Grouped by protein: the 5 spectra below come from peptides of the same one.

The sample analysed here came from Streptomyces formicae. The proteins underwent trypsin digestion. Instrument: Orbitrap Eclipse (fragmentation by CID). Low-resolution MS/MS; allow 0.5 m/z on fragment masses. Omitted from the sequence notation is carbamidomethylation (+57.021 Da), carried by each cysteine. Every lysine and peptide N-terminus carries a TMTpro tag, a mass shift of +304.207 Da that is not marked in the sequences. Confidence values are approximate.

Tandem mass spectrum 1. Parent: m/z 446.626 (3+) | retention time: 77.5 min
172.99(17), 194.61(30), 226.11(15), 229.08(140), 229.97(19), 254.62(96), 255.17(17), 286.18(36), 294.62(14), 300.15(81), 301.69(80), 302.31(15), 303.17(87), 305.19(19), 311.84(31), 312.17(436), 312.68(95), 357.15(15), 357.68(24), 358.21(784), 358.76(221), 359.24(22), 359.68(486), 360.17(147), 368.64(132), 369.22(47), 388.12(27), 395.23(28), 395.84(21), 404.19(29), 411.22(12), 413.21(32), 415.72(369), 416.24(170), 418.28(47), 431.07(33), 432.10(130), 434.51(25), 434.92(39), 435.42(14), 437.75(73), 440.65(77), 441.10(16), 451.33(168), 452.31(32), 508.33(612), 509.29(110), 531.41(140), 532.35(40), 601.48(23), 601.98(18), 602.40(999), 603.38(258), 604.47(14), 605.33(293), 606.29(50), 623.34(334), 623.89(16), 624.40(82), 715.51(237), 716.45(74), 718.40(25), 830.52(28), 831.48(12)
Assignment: ILALDGK
Conf.: near certain, 99%
Could also be: none
Fragment assignments: 254.62 y2++; 301.69 b3++; 312.17 y3++; 358.21 b4++; 359.68 y4-H2O++; 368.64 y4++; 395.23 y5-H2O++; 404.19 y5++; 415.72 b5++; 418.28 b1+; 451.33 y1+; 452.31 y1+ 13C; 508.33 y2+; 509.29 y2+ 13C; 531.41 b2+; 532.35 b2+ 13C; 602.40 b3+; 603.38 b3+ 13C; 605.33 y3-H2O+; 623.34 y3+; 715.51 b4+; 716.45 b4+ 13C; 718.40 y4-H2O+; 830.52 b5+; 831.48 b5+ 13C

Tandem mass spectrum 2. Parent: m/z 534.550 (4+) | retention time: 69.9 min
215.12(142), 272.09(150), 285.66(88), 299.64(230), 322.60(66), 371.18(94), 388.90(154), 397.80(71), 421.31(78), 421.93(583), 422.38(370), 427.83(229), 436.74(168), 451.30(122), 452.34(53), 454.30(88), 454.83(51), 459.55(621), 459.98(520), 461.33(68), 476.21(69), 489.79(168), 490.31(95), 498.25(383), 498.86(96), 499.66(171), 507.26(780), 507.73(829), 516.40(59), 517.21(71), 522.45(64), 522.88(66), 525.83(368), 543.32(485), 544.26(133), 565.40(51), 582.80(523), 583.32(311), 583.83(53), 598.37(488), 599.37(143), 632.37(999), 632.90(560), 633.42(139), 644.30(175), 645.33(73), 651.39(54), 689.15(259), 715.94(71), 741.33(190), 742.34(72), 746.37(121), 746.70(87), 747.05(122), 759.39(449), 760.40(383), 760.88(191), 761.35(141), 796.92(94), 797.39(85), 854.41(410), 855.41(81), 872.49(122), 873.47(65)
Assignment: HGVPVLAGEVIDTPEAAR
Conf.: near certain, 99%
Could also be: none
Fragment assignments: 299.64 b3++; 322.60 y6++; 397.80 b5++; 436.74 y8++; 454.30 b6++; 489.79 b7++; 543.32 y5+; 544.26 y5+ 13C; 582.80 b9++; 598.37 b3+; 599.37 b3+ 13C; 632.37 b10++; 644.30 y6+; 645.33 y6+ 13C; 689.15 b11++; 741.33 y7-H2O+; 746.37 b12++; 759.39 y7+; 796.92 b13++; 872.49 y8+; 873.47 y8+ 13C

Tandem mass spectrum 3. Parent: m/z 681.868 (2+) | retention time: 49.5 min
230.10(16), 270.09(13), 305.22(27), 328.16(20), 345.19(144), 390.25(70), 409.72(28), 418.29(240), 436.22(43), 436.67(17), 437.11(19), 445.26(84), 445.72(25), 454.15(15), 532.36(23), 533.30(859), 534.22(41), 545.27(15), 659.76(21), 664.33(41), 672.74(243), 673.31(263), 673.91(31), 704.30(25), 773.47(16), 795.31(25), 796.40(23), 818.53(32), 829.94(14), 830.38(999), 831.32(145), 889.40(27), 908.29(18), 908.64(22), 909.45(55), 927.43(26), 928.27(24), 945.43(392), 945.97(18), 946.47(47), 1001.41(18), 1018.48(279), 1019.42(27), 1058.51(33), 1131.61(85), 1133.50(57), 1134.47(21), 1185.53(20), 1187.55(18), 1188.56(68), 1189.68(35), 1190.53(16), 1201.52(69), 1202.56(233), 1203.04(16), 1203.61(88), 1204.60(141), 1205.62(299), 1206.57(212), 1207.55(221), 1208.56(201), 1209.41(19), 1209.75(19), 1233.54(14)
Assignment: LDGNNAELGR
Conf.: near certain, 99%
Could also be: none
Fragment assignments: 328.16 y3-NH3+; 345.19 y3+; 390.25 a1+; 418.29 b1+; 533.30 b2+; 534.22 b2+ 13C; 672.74 precursor-H2O++; 704.30 b4+; 818.53 b5+; 830.38 y8+; 831.32 y8+ 13C; 889.40 b6+; 927.43 y9-H2O+; 945.43 y9+; 1018.48 b7+; 1019.42 b7+ 13C; 1131.61 b8+; 1188.56 b9+; 1189.68 b9+ 13C

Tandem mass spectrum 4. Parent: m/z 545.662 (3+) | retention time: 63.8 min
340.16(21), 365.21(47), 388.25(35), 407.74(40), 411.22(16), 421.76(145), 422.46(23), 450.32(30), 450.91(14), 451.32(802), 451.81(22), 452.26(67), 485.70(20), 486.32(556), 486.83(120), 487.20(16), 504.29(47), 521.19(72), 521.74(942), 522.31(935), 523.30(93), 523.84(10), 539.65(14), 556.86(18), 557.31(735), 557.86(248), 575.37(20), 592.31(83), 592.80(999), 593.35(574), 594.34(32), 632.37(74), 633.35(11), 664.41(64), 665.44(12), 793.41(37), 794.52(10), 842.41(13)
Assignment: AAANPLEAAAK
Conf.: near certain, 99%
Could also be: none
Fragment assignments: 365.21 b5++; 388.25 y5-H2O++; 421.76 b6++; 451.32 y1+; 486.32 b7++; 504.29 y2-H2O+; 521.74 b8++; 522.31 y2+; 523.30 y2+ 13C; 557.31 b9++; 592.80 b10++; 593.35 y3+; 594.34 y3+ 13C; 632.37 b4+; 633.35 b4+ 13C; 664.41 y4+; 665.44 y4+ 13C; 793.41 y5+; 794.52 y5+ 13C

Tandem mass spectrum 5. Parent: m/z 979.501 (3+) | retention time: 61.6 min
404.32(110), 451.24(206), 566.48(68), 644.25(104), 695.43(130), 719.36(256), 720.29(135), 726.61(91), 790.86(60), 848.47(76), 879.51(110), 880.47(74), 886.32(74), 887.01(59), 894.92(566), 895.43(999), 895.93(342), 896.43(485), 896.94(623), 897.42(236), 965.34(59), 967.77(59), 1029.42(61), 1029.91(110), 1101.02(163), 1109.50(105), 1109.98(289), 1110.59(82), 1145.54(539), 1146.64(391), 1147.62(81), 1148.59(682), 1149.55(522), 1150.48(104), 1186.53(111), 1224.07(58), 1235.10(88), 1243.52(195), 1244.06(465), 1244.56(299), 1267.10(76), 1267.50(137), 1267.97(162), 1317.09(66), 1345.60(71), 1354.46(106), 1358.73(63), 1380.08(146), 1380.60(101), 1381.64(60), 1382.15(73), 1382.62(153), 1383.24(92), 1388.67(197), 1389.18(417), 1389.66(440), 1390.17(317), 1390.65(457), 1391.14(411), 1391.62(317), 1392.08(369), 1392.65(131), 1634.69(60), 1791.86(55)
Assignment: VSLDENADFRQPDHEALEDK
Conf.: near certain, 99%
Could also be: none
Fragment assignments: 404.32 b1+; 451.24 y1+; 566.48 y2+; 695.43 y3+; 719.36 b4+; 720.29 b4+ 13C; 726.61 b10++; 848.47 b5+; 879.51 y5+; 880.47 y5+ 13C; 895.43 y12++; 896.94 b13++; 965.34 b14++; 1029.91 b15++; 1101.02 y16-NH3++ or y16-H2O++; 1109.98 y16++; 1145.54 y7+; 1146.64 y7+ 13C; 1148.59 b8+; 1149.55 b8+ 13C; 1186.53 b18++; 1224.07 y18++; 1244.06 b19++; 1267.10 y19++; 1791.86 b13+

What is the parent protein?
Succinate--CoA ligase [ADP-forming] subunit beta (sucC, A0A291QEH8).

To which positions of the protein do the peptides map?
HGVPVLAGEVIDTPEAAR (15-32), ILALDGK (202-208), VSLDENADFRQPDHEALEDK (209-228), AAANPLEAAAK (229-239), LDGNNAELGR (352-361).

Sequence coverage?
Of the 392 residues in the protein, the peptides cover 66, or 17%.